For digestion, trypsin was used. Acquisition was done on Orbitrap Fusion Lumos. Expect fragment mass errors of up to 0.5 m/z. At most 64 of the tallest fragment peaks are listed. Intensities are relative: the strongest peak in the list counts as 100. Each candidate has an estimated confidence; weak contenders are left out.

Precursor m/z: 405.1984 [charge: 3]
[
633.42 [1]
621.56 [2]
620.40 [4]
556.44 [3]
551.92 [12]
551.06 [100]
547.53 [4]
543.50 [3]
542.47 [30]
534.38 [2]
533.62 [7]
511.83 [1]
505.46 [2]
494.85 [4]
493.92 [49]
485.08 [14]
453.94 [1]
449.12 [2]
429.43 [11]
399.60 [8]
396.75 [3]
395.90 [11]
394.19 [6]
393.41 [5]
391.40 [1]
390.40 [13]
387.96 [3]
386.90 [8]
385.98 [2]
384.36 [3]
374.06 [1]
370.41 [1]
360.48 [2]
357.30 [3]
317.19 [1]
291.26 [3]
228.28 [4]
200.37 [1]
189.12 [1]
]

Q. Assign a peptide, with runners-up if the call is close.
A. INESHQDVGSK
Reliability: almost certain

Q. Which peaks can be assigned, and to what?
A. y4 (390.40) | y7²⁺ (385.98) | y8²⁺ (429.43) | y9²⁺ (493.92) | y10²⁺ (551.06) | b2 (228.28) | b3 (357.30) | y9-H2O²⁺ (485.08) | p-H2O³⁺ (399.60) | y4 isotope (391.40)

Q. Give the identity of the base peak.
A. You are looking at y10²⁺ at m/z 551.06, which corresponds to the last 10 residues (NESHQDVGSK), charge 2+.

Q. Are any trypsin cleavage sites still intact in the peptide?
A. Count: 0.

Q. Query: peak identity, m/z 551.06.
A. mz=551.06; ion=y10²⁺; description=the last 10 residues (NESHQDVGSK), charge 2+